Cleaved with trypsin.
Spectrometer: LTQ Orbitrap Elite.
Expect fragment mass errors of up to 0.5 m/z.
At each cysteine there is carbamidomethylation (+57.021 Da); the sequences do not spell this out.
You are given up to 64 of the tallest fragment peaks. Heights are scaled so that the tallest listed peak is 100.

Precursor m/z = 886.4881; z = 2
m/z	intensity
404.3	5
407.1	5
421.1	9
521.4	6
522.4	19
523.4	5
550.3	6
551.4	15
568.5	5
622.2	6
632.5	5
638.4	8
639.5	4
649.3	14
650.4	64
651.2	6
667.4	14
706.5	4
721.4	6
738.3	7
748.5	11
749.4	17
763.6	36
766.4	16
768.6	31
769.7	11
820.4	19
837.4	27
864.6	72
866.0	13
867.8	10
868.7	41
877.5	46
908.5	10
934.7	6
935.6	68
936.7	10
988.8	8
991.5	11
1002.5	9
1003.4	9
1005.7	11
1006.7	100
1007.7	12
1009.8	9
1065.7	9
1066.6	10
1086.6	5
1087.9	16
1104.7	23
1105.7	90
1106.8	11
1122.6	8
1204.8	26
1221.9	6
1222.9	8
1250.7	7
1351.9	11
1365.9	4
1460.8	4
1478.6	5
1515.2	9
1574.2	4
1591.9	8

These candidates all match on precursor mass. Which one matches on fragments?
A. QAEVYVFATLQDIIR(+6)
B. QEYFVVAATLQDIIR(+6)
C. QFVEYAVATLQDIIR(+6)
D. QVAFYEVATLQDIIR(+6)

Choose B, QEYFVVAATLQDIIR(+6).

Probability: 99%
Interpreted peaks:
404.3  b3-NH3
421.1  b3
522.4  y4
523.4  y4 isotope
550.3  b4-H2O
551.4  b4-NH3
568.5  b4
632.5  y5-H2O
649.3  b5-H2O
650.4  y5 or b5-NH3
667.4  b5
748.5  b6-H2O
749.4  b6-NH3
763.6  y6
766.4  b6
820.4  b7-NH3
837.4  b7
864.6  y7
877.5  precursor-H2O^2
908.5  b8
935.6  y8
936.7  y8 isotope
991.5  b9-H2O
1006.7  y9
1007.7  y9 isotope
1104.7  b10-H2O
1105.7  y10
1106.8  y10 isotope
1122.6  b10
1204.8  y11
1250.7  b11
1351.9  y12
1460.8  b13-H2O
1591.9  b14